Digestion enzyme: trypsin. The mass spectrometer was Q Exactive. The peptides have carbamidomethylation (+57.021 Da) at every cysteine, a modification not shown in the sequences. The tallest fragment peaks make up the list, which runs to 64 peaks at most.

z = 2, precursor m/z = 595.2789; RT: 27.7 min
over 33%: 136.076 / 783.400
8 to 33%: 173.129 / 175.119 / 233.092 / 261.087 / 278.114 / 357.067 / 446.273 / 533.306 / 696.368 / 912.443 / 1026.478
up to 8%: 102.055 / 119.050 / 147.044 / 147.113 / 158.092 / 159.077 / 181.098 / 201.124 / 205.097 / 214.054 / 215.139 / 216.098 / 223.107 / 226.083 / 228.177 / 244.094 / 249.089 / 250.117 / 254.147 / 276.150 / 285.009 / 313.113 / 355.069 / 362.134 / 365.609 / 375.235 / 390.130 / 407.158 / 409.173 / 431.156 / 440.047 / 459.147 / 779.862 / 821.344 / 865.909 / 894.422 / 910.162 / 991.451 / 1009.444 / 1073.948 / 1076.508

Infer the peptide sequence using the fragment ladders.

Precursor at m/z 595.2789 and 2+, hence neutral mass 1188.543 Da.

With water plus a proton (19.018) as the starting point, the y ladder from the C-terminus reads:
y1 175.119: +156.101 = R
y3 375.235: +200.116 = possibly L/I + S, or T + V (order not shown)
y4 446.273: +71.038 = A
y5 533.306: +87.033 = S
y6 696.368: +163.062 = Y
y7 783.400: +87.032 = S
y8 912.443: +129.043 = E
y9 1026.478: +114.035 = N
Subtracting the last y ion from MH+: 163.07 = Y

Here is the b series, read from the N-terminus and starting from a proton (1.007):
b2 278.114: +277.107 = possibly N + Y (order not shown)
b3 407.158: +129.044 = E

So far the sequence reads YNESYSA[200.116]R, with masses in place of the unread parts.

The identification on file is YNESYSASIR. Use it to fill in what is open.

200.116 = SI (calculated 200.116)
Its calculated mass is 1188.541 Da, and the precursor gives 1188.543.

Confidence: 0.99
Peak annotations:
136.076  imm. Y
783.400  y7
533.306  y5
912.443  y8
696.368  y6
175.119  y1
261.087  b2-NH3
278.114  b2
1026.478  y9
446.273  y4
173.129  internal SI-CO
407.158  b3
390.130  b3-NH3
158.092  y1-NH3
102.055  imm. E
216.098  internal NE-CO
250.117  a2
226.083  internal NE-H2O
201.124  internal SI
244.094  internal NE
375.235  y3
409.173  internal SYSA
159.077  internal SA